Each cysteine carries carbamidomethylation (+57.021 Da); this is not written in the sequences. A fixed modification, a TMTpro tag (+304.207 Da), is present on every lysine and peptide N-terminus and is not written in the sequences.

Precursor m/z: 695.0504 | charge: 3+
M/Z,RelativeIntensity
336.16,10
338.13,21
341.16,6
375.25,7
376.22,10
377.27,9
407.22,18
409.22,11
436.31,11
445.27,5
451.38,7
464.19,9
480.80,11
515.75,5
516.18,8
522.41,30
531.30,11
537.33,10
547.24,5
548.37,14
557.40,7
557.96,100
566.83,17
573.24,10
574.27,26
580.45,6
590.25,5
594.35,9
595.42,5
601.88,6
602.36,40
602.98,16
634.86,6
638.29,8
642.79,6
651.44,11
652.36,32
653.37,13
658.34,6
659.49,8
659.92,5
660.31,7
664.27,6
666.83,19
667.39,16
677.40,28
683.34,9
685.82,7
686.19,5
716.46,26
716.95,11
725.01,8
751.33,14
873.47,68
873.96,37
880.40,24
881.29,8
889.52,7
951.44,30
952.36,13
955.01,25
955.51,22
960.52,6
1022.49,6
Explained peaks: 338.13 (y2) | 376.22 (y6++) | 409.22 (y3) | 522.41 (b8-H2O++) | 531.30 (b8++) | 537.33 (y4) | 548.37 (a3) | 557.96 (b9-H2O++) | 566.83 (b9++) | 602.36 (b10++) | 652.36 (y5) | 653.37 (y5 iso1) | 666.83 (b11++) | 716.46 (b12++) | 751.33 (y6) | 873.47 (b15++) | 880.40 (y7) | 881.29 (y7 iso1) | 889.52 (b6) | 951.44 (y8) | 952.36 (y8 iso1) | 955.01 (b16++) | 960.52 (b7) | 1022.49 (y9)
Leading candidate: LASITVATAAEVDQAYR (98%)
Chemical formula: C85[13C]7H152N22[15N]2O30; Calculated monoisotopic mass: 2082.1282 Da; Mass error: +0.6 ppm; Backbone bonds with an ion: 11 of 16; Protein match: Aldehyde dehydrogenase (KY5_4437, A0A291QDC7); Position in protein: 36-52; Organism: Streptomyces formicae

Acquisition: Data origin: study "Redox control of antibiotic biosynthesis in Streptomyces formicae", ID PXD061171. In terms of species, the sample is from Streptomyces formicae. The protease used was trypsin. Fragment spectra were generated by CID and measured on Orbitrap Eclipse. Expect fragment mass errors of up to 0.5 m/z.